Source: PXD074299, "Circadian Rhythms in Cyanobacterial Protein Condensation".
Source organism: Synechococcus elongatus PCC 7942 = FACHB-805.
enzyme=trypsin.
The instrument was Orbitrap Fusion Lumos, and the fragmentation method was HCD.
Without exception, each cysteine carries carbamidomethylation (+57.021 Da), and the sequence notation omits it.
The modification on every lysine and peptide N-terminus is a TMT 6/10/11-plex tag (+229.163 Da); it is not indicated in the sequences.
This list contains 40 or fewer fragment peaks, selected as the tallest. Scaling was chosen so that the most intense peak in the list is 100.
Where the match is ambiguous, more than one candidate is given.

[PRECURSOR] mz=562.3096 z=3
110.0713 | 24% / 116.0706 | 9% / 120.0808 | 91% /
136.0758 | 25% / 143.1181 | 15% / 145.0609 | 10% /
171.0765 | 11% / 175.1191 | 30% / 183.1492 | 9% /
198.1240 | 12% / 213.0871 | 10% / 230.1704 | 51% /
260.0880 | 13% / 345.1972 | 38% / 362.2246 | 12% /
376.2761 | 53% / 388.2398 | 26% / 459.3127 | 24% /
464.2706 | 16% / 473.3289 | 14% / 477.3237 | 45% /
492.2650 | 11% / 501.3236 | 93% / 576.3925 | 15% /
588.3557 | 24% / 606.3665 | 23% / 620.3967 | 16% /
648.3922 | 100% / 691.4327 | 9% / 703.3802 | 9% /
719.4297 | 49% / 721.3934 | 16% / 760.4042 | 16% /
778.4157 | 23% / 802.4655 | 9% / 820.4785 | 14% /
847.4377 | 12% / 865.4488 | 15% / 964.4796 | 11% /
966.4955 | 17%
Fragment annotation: {"376.2761": "y(1) +K", "477.3237": "y(2) +T", "606.3665": "y(3) +E", "721.3934": "y(4) +D", "778.4157": "y(5) +G", "865.4488": "y(6) +S", "966.4955": "y(7) +T", "388.2398": "b(2) +GT", "501.3236": "b(3) +L", "648.3922": "b(4) +F", "719.4297": "b(5) +A", "820.4785": "b(6) +T", "459.3127": "y(2)-H2O", "588.3557": "y(3)-H2O", "703.3802": "y(4)-H2O", "760.4042": "y(5)-H2O", "847.4377": "y(6)-H2O", "802.4655": "b(6)-H2O", "473.3289": "a(3)", "620.3967": "a(4)", "691.4327": "a(5)", "145.0609": "int SG", "260.0880": "int SGD", "120.0808": "Imm-F", "230.1704": "cleaved tag"}
Peptide: GTLFATSGDETK (prob. 99%)
Modified residues: only the fixed ones; Calculated monoisotopic mass: 1683.9085 Da; Bonds covered: 10 of 11; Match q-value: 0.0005; Measured neutral mass: 1683.907 Da; Residues whose order the peaks leave open: G1-T2